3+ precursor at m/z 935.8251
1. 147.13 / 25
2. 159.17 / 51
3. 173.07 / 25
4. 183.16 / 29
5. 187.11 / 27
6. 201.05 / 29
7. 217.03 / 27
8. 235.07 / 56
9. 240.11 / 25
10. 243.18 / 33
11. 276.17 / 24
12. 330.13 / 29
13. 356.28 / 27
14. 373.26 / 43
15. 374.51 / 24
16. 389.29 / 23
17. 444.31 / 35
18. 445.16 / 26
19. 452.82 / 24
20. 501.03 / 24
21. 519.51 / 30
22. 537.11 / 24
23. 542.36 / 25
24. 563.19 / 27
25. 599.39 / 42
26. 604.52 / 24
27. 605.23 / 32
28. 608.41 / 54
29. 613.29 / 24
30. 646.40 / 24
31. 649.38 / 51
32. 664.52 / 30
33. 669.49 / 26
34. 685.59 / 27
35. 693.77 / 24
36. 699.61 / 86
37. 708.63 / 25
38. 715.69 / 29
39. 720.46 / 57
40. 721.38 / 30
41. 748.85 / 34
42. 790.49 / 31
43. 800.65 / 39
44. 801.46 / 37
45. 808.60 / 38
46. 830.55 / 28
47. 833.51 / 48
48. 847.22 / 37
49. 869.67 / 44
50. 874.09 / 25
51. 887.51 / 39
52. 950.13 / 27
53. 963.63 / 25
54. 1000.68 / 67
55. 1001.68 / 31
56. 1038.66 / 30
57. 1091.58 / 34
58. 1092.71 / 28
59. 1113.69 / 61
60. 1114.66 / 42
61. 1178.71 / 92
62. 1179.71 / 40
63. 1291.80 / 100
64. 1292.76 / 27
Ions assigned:
1291.80	y11
1178.71	y10
699.61	b14-18^2
1000.68	b9
1113.69	b10
720.46	y6
649.38	y5
833.51	y7
1114.66	b10 13C
1179.71	y10 13C
887.51	b8
800.65	b7
847.22	y16^2
444.31	b4
1091.58	y9
1001.68	b9 13C
721.38	y6 13C
183.16	b2-17
1092.71	y9 13C
1292.76	y11 13C
669.49	b6-18
708.63	b14^2
147.13	y1
646.40	y11^2
276.17	y2
501.03	b9^2
389.29	y3
Best match: KAMLQDISILTGGSVISEELAMELEK
Conf.: 0.99
Modifications: none
Elemental formula: C121H209N29O42S2
Calculated mass: 2804.4551 Da
Share of listed intensity explained: 50%
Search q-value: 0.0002

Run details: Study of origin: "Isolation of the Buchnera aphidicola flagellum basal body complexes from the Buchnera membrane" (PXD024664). Source species: Buchnera aphidicola str. APS (Acyrthosiphon pisum). The digest was prepared with trypsin. MS/MS acquired on Orbitrap Fusion. Expect fragment mass errors of up to 0.5 m/z.